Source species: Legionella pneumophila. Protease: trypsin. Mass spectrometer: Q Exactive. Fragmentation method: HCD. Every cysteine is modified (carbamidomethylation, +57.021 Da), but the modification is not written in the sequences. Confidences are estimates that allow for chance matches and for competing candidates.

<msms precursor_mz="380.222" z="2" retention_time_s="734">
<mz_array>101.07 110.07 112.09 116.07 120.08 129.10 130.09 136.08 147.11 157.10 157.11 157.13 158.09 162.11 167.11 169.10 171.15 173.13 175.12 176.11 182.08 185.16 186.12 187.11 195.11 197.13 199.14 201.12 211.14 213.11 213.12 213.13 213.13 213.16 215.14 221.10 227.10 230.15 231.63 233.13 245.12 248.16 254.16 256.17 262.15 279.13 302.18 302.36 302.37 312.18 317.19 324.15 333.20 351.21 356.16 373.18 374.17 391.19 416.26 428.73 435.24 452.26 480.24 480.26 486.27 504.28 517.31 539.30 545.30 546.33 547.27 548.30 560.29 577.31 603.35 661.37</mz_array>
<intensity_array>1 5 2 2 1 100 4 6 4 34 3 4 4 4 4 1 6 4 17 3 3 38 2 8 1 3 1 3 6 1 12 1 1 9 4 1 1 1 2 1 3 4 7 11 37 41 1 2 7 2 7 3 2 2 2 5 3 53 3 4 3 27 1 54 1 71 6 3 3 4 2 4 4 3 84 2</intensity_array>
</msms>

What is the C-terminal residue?
R = arginine.

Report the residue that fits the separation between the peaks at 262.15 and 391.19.
Difference 129.04, in line with glutamate (E) (residue mass 129.04).

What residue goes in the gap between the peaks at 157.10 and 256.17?
Difference 99.07, in line with valine (V) (residue mass 99.07).

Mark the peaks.
112.09 is R-NH3 immonium; 129.10 is a2; 157.10 is b2; 157.11 is y1-H2O; 158.09 is y1-NH3; 171.15 is internal VV-CO; 175.12 is y1; 185.16 is internal VI-CO; 199.14 is internal VV; 213.16 is internal VI; 245.12 is y2-NH3; 256.17 is b3; 262.15 is y2; 302.18 is y5++; 373.18 is y3-H2O; 374.17 is y3-NH3; 391.19 is y3; 486.27 is y4-H2O; 504.28 is y4; 603.35 is y5

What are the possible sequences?
1. GVVIESR 95%

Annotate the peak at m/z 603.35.
That's y5 at m/z 603.35, in other words the last 5 residues (VIESR), charge 1+.